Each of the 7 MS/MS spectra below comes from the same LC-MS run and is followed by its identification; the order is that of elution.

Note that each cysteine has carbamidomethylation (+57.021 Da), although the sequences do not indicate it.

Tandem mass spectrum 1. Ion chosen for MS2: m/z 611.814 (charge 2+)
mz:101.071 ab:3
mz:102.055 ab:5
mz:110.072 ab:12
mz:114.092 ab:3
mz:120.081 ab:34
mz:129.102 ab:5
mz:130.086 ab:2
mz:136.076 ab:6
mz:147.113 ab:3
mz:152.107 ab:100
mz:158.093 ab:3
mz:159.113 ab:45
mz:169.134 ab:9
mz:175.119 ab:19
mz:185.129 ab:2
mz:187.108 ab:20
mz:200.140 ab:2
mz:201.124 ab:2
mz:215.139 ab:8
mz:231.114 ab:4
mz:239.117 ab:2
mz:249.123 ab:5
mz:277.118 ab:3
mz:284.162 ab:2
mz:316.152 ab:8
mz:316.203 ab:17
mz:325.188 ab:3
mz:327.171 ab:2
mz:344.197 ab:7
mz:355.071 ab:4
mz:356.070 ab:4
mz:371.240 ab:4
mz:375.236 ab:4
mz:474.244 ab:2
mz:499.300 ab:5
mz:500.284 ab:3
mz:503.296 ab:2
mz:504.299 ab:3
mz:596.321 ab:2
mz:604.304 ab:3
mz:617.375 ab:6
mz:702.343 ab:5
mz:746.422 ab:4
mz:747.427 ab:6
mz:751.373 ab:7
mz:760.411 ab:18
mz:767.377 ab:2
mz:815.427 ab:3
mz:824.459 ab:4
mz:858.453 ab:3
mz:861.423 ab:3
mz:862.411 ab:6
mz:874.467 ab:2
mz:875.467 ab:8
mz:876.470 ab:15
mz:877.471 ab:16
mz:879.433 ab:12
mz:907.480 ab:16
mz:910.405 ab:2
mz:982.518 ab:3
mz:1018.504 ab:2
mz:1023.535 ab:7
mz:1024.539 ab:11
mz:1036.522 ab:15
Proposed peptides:
* SVEFFNQK(+68.03)R - very strong, 99%
Calculated monoisotopic mass: 1221.6142 Da
Matched intensity: 36%
Bond coverage: 6 of 8
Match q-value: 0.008
Peak annotations:
159.113,a2
120.081,imm F
187.108,b2
175.119,y1
760.411,y5
907.480,y6
1036.522,y7
316.152,b3
102.055,imm E
499.300,y3
371.240,y2
101.071,imm Q
158.093,y1-NH3
1018.504,y7-H2O
596.321,y4-NH3

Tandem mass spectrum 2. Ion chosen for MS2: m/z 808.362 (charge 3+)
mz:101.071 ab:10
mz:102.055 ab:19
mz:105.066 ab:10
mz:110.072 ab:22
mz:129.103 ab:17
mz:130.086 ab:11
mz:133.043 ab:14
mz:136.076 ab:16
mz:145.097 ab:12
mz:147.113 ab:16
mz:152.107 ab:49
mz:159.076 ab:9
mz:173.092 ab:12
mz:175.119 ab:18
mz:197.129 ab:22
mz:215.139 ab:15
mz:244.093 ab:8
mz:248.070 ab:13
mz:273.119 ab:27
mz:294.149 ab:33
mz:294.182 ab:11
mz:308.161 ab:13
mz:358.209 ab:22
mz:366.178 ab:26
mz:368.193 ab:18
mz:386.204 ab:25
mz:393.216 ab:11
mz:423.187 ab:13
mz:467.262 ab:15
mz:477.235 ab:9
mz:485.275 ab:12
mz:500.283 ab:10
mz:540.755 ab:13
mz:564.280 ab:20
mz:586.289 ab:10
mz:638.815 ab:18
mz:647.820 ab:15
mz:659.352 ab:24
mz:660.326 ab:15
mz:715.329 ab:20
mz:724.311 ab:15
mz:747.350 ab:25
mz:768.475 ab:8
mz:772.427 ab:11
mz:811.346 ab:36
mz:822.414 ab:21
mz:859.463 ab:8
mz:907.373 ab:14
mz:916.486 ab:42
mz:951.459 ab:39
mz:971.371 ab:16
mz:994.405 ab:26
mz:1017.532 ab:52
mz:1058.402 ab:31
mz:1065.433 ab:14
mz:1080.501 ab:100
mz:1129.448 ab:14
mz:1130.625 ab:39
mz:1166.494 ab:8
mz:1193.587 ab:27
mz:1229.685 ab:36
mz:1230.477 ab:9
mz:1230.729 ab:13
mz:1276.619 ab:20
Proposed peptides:
* DIHPK(+68.03)YEEITASCSCGNVM(+15.99)K - very strong, 99%
Calculated monoisotopic mass: 2422.0603 Da
Matched intensity: 62%
Bond coverage: 15 of 19
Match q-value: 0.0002
Peak annotations:
1080.501,b8
951.459,b7
811.346,y7
294.149,y2
1058.402,y9
1193.587,b9
366.178,b3
994.405,y9-CH4SO
747.350,y7-CH4SO
659.352,b5
110.072,imm H
197.129,internal IT-H2O
822.414,b6
715.329,internal PK(+68.03)YEE
1276.619,b10-H2O
564.280,y5
102.055,imm E
638.815,b10-H2O++
129.103,y1-H2O
136.076,imm Y
147.113,y1
971.371,y8
724.311,y6
647.820,b10++
215.139,internal IT
133.043,imm C(cam)
1129.448,y10
907.373,y8-CH4SO
248.070,internal SC
540.755,b8++
145.097,internal TA-CO
173.092,internal TA
130.086,y1-NH3
294.182,internal PK(+68.03)
393.216,y3
500.283,y5-CH4SO
586.289,internal PK(+68.03)YE
159.076,internal AS
1166.494,y11-CH4SO

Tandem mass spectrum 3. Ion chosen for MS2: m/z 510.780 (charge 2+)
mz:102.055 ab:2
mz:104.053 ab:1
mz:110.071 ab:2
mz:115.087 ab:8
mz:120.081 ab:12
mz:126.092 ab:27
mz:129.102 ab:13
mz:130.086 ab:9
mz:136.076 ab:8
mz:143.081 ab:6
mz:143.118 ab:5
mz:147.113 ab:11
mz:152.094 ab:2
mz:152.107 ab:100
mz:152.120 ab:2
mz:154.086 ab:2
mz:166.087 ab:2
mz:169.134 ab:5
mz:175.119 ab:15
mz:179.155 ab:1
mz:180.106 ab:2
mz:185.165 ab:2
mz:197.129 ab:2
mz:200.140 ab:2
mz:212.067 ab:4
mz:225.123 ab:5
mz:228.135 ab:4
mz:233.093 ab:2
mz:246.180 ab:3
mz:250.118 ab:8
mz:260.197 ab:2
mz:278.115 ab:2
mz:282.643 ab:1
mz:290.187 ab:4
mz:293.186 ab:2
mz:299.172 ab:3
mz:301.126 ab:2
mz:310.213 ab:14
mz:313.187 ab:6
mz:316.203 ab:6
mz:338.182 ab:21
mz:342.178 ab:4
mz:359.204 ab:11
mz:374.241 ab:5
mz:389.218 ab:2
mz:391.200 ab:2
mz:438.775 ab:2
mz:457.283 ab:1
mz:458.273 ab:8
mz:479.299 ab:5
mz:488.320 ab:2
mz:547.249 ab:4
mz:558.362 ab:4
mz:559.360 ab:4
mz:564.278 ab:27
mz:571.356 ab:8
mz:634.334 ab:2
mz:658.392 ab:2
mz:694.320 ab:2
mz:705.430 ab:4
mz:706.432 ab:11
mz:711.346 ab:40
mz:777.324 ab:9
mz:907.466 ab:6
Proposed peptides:
* LK(+68.03)FPEYR - very strong, 99%
Calculated monoisotopic mass: 1019.5440 Da
Matched intensity: 31%
Bond coverage: 5 of 6
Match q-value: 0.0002
Peak annotations:
711.346,y5
564.278,y4
338.182,y2
175.119,y1
310.213,b2
120.081,imm F
136.076,imm Y
907.466,y6
547.249,y4-NH3
293.186,b2-NH3
102.055,imm E
694.320,y5-NH3
282.643,y4++
457.283,b3

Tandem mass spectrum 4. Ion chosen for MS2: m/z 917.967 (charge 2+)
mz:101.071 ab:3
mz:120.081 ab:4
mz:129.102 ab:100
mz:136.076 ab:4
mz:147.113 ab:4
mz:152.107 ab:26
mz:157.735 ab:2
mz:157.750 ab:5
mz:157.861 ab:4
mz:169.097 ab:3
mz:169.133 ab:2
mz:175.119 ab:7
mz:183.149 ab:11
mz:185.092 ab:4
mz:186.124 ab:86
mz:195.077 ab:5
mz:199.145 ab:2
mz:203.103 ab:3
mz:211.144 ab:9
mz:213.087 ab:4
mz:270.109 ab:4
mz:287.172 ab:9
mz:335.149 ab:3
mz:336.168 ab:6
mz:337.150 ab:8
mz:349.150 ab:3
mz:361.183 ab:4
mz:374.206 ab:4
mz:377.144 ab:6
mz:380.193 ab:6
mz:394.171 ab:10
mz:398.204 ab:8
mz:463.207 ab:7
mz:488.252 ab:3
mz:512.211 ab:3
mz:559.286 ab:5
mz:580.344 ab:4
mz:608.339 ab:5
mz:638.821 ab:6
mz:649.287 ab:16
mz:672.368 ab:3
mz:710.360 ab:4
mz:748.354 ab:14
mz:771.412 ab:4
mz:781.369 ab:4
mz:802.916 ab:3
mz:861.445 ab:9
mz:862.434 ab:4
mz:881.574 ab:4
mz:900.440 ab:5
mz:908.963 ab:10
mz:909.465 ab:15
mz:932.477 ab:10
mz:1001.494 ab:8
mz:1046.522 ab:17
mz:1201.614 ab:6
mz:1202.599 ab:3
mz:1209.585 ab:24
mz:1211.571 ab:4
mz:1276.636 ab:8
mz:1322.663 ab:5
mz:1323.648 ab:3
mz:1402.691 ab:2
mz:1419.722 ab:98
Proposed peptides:
* ETGKPIYNAIVWQCR - very strong, 99%
Calculated monoisotopic mass: 1833.9196 Da
Matched intensity: 61%
Bond coverage: 12 of 14
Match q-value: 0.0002
Peak annotations:
1419.722,y11
186.124,internal GK
1209.585,y9
1046.522,y8
649.287,y4
909.465,precursor-NH3++
748.354,y5
183.149,internal PI-CO
932.477,y7
908.963,precursor-H2O++
287.172,internal TGK
211.144,internal PI
861.445,y6
398.204,b4-H2O
463.207,y3
175.119,y1
1322.663,y10
559.286,internal PIYNA
608.339,b6-H2O
771.412,b7-H2O
710.360,y11++
270.109,b3-H2O
213.087,b2-H2O
374.206,internal PIY
136.076,imm Y
335.149,y2
203.103,a2
672.368,internal PIYNAI
802.916,y13++
488.252,internal PIYN
349.150,internal YNA
101.071,imm Q
1402.691,y11-NH3

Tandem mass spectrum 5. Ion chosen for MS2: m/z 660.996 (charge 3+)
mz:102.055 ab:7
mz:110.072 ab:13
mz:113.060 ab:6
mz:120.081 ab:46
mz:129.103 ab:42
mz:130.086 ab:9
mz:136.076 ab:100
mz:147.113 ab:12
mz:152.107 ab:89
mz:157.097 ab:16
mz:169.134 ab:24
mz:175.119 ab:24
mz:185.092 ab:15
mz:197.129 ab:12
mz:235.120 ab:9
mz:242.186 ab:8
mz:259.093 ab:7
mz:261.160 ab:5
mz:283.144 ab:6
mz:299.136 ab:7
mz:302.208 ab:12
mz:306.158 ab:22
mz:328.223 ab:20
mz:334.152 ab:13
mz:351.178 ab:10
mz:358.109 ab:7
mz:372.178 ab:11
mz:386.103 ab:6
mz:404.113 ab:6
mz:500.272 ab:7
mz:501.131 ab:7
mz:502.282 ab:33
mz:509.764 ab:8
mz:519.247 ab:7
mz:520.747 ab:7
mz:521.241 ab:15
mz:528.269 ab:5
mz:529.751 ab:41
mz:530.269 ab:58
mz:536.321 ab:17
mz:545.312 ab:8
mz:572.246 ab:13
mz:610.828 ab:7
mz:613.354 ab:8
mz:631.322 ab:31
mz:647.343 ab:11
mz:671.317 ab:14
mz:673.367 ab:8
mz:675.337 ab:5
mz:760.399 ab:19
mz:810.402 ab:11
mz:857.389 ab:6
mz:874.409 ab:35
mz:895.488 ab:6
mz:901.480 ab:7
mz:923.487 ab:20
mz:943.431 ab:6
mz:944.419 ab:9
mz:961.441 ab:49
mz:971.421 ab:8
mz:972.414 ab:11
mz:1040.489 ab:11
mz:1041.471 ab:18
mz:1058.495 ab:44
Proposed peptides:
* IKEELFYPSNEEK(+68.03)MR - very strong, 99%
Calculated monoisotopic mass: 1979.9663 Da
Matched intensity: 55%
Bond coverage: 10 of 14
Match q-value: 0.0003
Peak annotations:
136.076,imm Y
961.441,y7
120.081,imm F
1058.495,y8
529.751,y8++
874.409,y6
502.282,y3
631.322,y4
175.119,y1
306.158,y2
923.487,b7
1041.471,y8-NH3
157.097,internal PS-CO
521.241,y8-NH3++
185.092,internal PS
372.178,internal EEL
1040.489,y8-H2O
944.419,y7-NH3
613.354,b5
242.186,b2
500.272,b4
520.747,y8-H2O++
259.093,internal EE
299.136,internal PSN
102.055,imm E
519.247,internal EELF
943.431,y7-H2O
895.488,a7
857.389,y6-NH3
261.160,internal LF

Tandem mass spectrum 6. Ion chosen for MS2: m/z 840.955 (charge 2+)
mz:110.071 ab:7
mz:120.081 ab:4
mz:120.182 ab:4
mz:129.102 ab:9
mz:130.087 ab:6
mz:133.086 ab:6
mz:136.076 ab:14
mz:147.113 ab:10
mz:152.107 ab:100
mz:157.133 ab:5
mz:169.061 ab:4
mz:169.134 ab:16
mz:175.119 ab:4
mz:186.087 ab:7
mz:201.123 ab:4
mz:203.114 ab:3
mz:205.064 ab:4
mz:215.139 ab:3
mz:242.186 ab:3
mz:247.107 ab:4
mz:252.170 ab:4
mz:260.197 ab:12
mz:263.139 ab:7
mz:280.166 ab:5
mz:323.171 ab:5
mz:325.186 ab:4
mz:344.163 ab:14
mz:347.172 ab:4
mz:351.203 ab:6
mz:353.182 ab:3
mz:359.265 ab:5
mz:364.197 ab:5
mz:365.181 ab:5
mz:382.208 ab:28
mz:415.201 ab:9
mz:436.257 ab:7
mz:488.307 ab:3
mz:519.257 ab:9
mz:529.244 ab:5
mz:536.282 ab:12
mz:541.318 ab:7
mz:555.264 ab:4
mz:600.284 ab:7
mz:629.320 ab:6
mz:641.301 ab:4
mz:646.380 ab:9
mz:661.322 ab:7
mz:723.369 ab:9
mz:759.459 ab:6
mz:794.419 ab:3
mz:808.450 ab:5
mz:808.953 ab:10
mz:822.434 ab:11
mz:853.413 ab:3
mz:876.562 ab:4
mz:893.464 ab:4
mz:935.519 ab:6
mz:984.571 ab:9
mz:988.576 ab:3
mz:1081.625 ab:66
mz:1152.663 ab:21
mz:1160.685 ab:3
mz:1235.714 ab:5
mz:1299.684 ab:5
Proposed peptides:
* GQK(+68.03)M(+15.99)APPQISAEVLK - very strong, 99%
Calculated monoisotopic mass: 1679.8916 Da
Matched intensity: 47%
Bond coverage: 11 of 14
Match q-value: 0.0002
Peak annotations:
1081.625,y10
382.208,b3
1152.663,y11
260.197,y2
536.282,b5-CH4SO
147.113,y1
808.953,precursor-CH4SO++
129.102,y1-H2O
646.380,y6
984.571,y9
415.201,internal K(+68.03)M(+15.99)A
186.087,b2
436.257,internal PPQI
541.318,y10++
600.284,b5
759.459,y7
130.087,y1-NH3
365.181,b3-NH3
359.265,y3
529.244,b4
1299.684,y12
323.171,internal PPQ
364.197,b3-H2O
169.061,b2-NH3
488.307,y4
242.186,y2-H2O

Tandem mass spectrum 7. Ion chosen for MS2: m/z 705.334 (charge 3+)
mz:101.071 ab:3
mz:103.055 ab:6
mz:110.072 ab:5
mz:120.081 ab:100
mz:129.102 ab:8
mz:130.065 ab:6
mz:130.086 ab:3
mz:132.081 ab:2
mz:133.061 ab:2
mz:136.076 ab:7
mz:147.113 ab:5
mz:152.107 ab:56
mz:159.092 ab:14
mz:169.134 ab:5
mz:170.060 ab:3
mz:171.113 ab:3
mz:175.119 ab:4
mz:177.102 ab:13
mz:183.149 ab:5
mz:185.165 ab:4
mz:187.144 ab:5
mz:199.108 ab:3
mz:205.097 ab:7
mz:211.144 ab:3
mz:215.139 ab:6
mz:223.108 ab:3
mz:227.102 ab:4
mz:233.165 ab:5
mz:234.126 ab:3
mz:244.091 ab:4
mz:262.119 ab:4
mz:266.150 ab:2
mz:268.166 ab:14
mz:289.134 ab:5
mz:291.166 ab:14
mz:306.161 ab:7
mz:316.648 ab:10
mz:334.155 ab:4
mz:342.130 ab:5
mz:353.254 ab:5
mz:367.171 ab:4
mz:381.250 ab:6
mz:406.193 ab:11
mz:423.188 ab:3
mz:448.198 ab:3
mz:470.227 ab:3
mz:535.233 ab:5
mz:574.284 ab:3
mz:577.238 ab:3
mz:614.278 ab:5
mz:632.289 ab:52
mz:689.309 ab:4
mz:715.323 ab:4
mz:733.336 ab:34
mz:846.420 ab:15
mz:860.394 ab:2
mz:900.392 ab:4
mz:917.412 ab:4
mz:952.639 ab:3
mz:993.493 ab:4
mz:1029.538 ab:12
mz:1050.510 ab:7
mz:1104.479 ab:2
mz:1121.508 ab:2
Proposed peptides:
* WFNESK(+68.03)GFGFITPEDGSK - very strong, 99%
Calculated monoisotopic mass: 2112.9793 Da
Matched intensity: 69%
Bond coverage: 14 of 17
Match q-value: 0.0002
Peak annotations:
120.081,imm F
632.289,y6
733.336,y7
846.420,y8
291.166,y3
159.092,imm W
177.102,internal GF-CO
406.193,y4
316.648,y6++
129.102,y1-H2O
1050.510,y10
306.161,a2
205.097,internal GF
215.139,internal IT
342.130,internal PED
147.113,y1
187.144,internal IT-CO
535.233,y5
614.278,y6-H2O
917.412,b7
262.119,internal FN
227.102,internal PE
715.323,y7-H2O
334.155,b2
993.493,y9
900.392,b7-NH3
244.091,internal NE
367.171,y7++
234.126,internal FN-CO
577.238,b4
199.108,internal TP
171.113,internal TP-CO
470.227,internal ESK(+68.03)G
448.198,b3
130.086,y1-NH3
1121.508,b9
860.394,b6
1104.479,b9-NH3

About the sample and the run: Organism: Escherichia coli. Experimental condition: material: whole-cell protein; genotype: wild type; extract: crotonyl-lysine peptide enrichment. The peptides come from proteins digested with trypsin. The peptide ions were fragmented by HCD; the mass spectrometer was Q Exactive.